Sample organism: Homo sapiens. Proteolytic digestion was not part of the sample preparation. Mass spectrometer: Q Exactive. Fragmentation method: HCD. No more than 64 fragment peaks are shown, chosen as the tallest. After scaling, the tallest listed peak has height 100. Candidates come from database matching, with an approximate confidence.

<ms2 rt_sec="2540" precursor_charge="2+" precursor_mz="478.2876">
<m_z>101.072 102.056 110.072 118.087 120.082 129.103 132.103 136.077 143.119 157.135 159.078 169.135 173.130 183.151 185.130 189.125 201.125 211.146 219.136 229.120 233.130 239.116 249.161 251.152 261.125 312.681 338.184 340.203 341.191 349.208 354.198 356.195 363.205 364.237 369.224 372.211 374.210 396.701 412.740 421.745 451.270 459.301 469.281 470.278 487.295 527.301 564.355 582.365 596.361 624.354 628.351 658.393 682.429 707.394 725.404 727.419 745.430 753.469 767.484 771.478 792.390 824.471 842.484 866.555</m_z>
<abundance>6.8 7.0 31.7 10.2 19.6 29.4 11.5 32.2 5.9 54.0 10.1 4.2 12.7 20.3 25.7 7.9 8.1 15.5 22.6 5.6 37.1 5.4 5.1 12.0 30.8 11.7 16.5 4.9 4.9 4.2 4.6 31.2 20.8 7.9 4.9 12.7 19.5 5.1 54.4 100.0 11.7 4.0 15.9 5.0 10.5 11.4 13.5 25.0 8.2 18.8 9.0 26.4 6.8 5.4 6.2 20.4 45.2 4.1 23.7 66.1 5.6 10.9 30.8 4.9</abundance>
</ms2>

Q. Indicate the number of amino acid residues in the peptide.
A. 8 residues.

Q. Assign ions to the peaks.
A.
110.072  H immonium
118.087  y1
136.077  Y immonium
183.151  a2
201.125  y2-H2O
211.146  b2
219.136  y2
233.130  int. PY-CO
239.116  int. HT
251.152  int. IH
261.125  int. PY
338.184  y3-H2O
356.195  y3
364.237  int. IIH
369.224  b6++
374.210  b3
412.740  y7-H2O++
421.745  y7++
451.270  y4-H2O
459.301  a4
469.281  y4
487.295  b4
527.301  int. YIIH
564.355  y5-H2O
582.365  y5
624.354  int. PYIIH
725.404  int. PYIIHT
727.419  y6-H2O
745.430  y6
824.471  y7-H2O
842.484  y7

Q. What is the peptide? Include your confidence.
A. IPYIIHTV [confident]